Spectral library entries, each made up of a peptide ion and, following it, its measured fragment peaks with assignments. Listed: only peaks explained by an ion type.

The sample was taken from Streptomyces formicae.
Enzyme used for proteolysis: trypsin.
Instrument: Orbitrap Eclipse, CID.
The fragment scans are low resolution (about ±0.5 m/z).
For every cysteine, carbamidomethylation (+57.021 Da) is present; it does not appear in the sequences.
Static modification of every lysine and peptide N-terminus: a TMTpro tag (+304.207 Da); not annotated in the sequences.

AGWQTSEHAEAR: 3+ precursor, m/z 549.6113
1064.51 [7][b7] 901.40 [13][y8 M+1]
900.30 [24][y8] 848.47 [5][b5]
799.37 [23][y7] 737.34 [9][b11^2+]
719.41 [7][a4] 712.30 [13][y6]
701.82 [68][b10^2+] 692.32 [7][b10-H2O^2+]
620.29 [9][b3 M+1] 619.36 [22][b3]
601.73 [14][b8^2+] 583.25 [28][y5]
543.93 [100][parent-H2O^3+] 523.68 [34][b7-H2O^2+]
514.87 [52][y9^2+] 459.23 [8][b6-H2O^2+]
450.66 [10][y8^2+] 446.21 [23][y4]
434.19 [7][b2 M+1] 433.28 [22][b2]
400.16 [8][y7^2+] 376.28 [12][b1]
375.15 [10][y3] 292.12 [11][y5^2+]
246.14 [41][y2]
Posterior probability: 99%